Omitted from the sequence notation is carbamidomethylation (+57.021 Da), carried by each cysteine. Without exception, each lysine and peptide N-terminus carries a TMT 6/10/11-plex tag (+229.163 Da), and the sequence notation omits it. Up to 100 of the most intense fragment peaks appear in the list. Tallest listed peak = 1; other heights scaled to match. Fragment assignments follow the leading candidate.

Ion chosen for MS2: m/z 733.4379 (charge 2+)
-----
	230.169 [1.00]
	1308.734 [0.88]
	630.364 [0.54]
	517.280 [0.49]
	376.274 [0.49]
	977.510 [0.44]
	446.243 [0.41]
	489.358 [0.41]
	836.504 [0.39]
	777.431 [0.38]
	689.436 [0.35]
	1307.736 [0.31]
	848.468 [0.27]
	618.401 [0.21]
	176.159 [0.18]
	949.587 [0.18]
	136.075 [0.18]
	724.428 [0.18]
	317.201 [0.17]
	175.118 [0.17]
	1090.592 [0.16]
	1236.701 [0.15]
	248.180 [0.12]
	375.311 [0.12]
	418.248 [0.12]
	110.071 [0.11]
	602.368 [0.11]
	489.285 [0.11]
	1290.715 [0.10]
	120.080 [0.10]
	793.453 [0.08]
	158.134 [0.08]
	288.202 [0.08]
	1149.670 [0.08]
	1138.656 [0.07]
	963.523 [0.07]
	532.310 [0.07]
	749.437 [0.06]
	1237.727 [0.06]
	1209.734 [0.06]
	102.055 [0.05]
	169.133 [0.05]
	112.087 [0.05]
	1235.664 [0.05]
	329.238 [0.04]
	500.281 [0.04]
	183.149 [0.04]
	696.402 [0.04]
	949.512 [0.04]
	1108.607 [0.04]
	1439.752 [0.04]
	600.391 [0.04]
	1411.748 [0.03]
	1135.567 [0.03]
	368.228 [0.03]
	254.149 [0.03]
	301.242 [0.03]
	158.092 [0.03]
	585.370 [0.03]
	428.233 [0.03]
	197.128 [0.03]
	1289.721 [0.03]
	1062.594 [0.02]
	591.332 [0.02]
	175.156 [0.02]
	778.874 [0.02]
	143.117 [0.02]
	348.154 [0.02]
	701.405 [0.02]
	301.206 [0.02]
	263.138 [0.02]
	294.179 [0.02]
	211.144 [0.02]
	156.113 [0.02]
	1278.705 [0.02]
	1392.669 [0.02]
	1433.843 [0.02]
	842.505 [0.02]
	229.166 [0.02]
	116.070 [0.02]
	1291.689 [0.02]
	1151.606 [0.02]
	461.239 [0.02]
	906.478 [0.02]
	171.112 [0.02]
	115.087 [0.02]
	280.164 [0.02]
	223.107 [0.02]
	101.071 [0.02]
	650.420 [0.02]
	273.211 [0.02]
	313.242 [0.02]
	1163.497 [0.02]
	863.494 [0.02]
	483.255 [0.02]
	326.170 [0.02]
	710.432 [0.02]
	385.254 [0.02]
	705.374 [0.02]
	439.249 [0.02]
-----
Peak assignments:
376.274 → y1
489.358 → y2
618.401 → y3
689.436 → y4
836.504 → y5
949.587 → y6
1149.670 → y8
317.201 → b1
446.243 → b2
517.280 → b3
630.364 → b4
777.431 → b5
848.468 → b6
977.510 → b7
1090.592 → b8
600.391 → y3-H2O
428.233 → b2-H2O
418.248 → a2
489.285 → a3
602.368 → a4
749.437 → a5
949.512 → a7
1062.594 → a8
724.428 → precursor-H2O^2
348.154 → int. FAE
461.239 → int. EALF
102.055 → imm(E)
120.080 → imm(F)
230.169 → intact tag
Match: SEALFAELK
How sure: 99%
Other contenders: none
Elemental formula: C62[13C]8H114N12[15N]2O19
Matched intensity: 62%
Cleavages seen: 8 of 8
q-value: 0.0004
Protein's organism: Nematostella vectensis

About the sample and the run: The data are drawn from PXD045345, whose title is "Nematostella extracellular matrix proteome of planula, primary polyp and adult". The specimen is from Nematostella vectensis. Recorded for this sample: material: decellularized mesoglea (extracellular matrix). The peptides result from digestion with trypsin. What were the spectra measured on? Q Exactive.